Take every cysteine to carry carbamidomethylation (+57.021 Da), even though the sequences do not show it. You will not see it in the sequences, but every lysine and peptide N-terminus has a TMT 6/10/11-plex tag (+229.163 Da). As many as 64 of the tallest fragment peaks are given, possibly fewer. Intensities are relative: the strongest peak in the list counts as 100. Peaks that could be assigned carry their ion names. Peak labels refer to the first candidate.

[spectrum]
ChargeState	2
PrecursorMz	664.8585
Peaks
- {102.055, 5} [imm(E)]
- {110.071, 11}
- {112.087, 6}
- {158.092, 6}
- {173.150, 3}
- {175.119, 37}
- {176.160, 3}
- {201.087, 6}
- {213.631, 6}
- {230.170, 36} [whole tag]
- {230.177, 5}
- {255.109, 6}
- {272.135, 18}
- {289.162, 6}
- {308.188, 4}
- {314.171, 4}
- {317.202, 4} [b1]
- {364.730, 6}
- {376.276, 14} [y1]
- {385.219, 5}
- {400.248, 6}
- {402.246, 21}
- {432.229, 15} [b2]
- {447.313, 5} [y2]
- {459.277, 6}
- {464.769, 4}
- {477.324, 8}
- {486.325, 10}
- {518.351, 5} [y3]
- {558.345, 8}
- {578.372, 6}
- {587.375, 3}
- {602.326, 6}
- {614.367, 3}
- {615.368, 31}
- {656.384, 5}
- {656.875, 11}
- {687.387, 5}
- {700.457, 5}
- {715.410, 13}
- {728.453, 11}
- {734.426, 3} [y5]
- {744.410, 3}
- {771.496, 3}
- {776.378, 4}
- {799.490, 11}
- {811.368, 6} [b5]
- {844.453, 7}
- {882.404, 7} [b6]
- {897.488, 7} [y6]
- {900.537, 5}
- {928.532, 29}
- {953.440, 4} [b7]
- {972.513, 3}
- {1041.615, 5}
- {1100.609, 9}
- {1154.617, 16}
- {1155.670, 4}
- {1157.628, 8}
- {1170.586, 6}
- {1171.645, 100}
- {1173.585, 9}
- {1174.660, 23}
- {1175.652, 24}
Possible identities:
1) SDYSEAAK, good, 90%
Modifications: only the fixed ones
Chemical formula: C52[13C]8H95N11[15N]2O20
Calculated mass: 1327.7025 Da
Precursor error: -0.1 ppm
Intensity explained: 16%
Taxon: Homo sapiens
Precursor neutral mass: 1327.702 Da

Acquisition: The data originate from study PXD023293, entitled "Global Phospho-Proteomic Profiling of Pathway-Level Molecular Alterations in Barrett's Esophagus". Taxonomy: Homo sapiens. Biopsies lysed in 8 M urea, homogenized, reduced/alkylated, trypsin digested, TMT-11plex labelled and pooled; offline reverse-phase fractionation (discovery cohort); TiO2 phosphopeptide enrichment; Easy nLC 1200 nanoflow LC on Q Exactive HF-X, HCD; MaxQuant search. Conditions of this sample: material: esophageal biopsy; multiplexed: Barrett's esophagus, paired adjacent normal and non-Barrett's control biopsies. Peptides were generated by digestion with trypsin. Source instrument: Q Exactive HF-X. Where isotope peaks gave a fragment's charge, it was converted to its singly charged m/z.